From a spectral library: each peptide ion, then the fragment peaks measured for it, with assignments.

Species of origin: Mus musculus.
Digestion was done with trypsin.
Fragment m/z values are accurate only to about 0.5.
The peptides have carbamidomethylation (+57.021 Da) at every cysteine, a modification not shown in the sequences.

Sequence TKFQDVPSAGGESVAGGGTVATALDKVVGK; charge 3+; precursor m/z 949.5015
129.1 854 y1-H2O
187.1 179 y2-NH3
204.2 408 y2
226.1 243
230.1 403 b2
244.1 405
276.2 197
303.2 337 y3
326.2 227
391.2 320
402.3 255 y4
462.2 177
472.3 199
481.3 176
490.3 195
499.3 600
501.3 194 y10^2+
505.3 180 b4
516.5 193 b10^2+
527.3 228
530.4 553 y5
568.3 343
572.3 175
586.2 340
600.3 179
603.4 221
609.5 189 b12^2+
618.3 175
620.3 282 b5
626.4 192
628.4 268 y6-NH3
629.4 218
643.8 257
645.4 367 y6
646.3 242
653.1 262 b13^2+
657.4 204
667.4 179
668.3 186
685.3 230
686.6 201
693.6 205
699.4 315
702.4 325 b14^2+ or b6-NH3
719.4 999 b6
720.4 413 b6 M+1
727.5 185
756.4 236
758.5 251 y7
798.6 317
815.8 198 y18^2+ or b26^3+
829.5 255 y8
930.6 441 y9
931.6 229 y9 M+1
974.5 242 b9
1001.7 593 y10
1002.7 374 y10 M+1
1064.8 423 y24^2+
1070.6 308 b11-H2O
1100.8 218 y11
1372.9 266 y15
1373.8 200 y15 M+1
1443.8 180 y16
1444.9 219
Posterior probability: 0.99

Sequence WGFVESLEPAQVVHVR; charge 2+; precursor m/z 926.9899
110.1 304 imm. H
120.1 408 imm. F
129.1 453
130.1 411
147.1 195
155.1 200
157.1 172 y1-H2O
159.1 285
169.1 909
171.2 177
175.1 263 y1
197.1 586
199.1 183
201.2 283
226.1 280 b2-H2O
227.2 175
240.2 174
244.1 753 b2
256.1 207 y2-H2O
258.1 348
280.2 184
298.2 519
331.2 245
339.2 191
357.2 295
375.2 187
385.2 197
388.1 196
391.2 342 b3
411.3 196 y3
436.2 303
454.2 372
455.3 244
472.3 214 b4-H2O
473.2 188
499.4 628
500.3 222
501.2 348
552.2 178
553.3 315
554.4 189
571.2 207
572.3 337
586.3 432
587.4 195
643.3 349
660.4 213
724.5 181
738.5 209
767.2 179
785.5 195
809.4 204
823.3 185
825.4 215
843.5 241
905.5 965 y8
906.5 579 y8 M+1
1034.6 335 y9
1068.6 999
1069.6 612
1070.6 230
1147.7 174 y10
1183.6 185
1234.8 199 y11
Posterior probability: 0.99

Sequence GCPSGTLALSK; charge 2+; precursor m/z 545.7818
101.1 284
102.1 127
110.1 241
120.1 229
129.1 671 y1-H2O
130.1 172
136.1 191
147.0 153 y1
157.1 195
171.1 126
175.1 209
177.1 120
185.1 223
186.1 146
190.1 246 a2
201.1 525
218.1 373 b2
234.2 203 y2
325.1 168
343.2 228
347.2 156 y3
360.2 117
374.4 163
377.4 117
399.0 263
414.3 262
418.3 239 y4
419.4 157
428.3 181
437.3 487 y9^2+
437.9 246
441.3 114
442.5 122
443.3 148
444.1 123
456.3 156
474.4 135
482.2 137
497.5 172
499.3 222
500.3 132
502.7 118
509.3 206
517.4 168 y10^2+
525.4 187
527.4 480
528.3 128
531.4 199 y5
567.5 227
568.3 159
612.5 171
622.3 149
629.4 155
640.4 154
689.4 396 y7
690.5 132 y7 M+1
701.4 125
709.6 114
772.4 157
776.5 626 y8
777.5 332 y8 M+1
855.6 164 y9-H2O
873.6 999 y9
874.6 356 y9 M+1
Posterior probability: 0.99

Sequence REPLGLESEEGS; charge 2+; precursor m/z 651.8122
102.1 695
106.0 442 y1
110.1 389
120.1 467
129.1 999 a1
130.1 279
136.1 512
145.0 525
147.1 257
163.1 291 y2
175.1 365
187.1 259
189.1 246
199.1 439
217.1 387
226.2 274
241.1 277
244.2 371
256.2 477
259.1 232
286.2 372 b2
346.1 297
359.1 402
419.5 311
468.4 430
472.4 289
490.1 282
496.4 485 b4
497.3 344
553.4 710 b5
554.4 269 b5 M+1
562.5 323
568.3 273
580.2 238
587.3 580
588.3 291
593.2 274
615.6 247
623.3 257
633.3 307
634.3 278
638.4 458
666.4 987 b6
667.3 409 b6 M+1
671.9 286
719.3 242
746.6 265
767.4 414
768.4 246
774.4 262
777.5 293 b7-H2O
795.5 892 b7
796.5 601
854.5 297 a8
855.5 318
864.6 419
882.5 309 b8
883.5 290
983.6 665
1011.6 738 b9
1012.6 383 b9 M+1
1112.6 346
1140.6 380 b10
1141.6 234 b10 M+1
Posterior probability: 0.99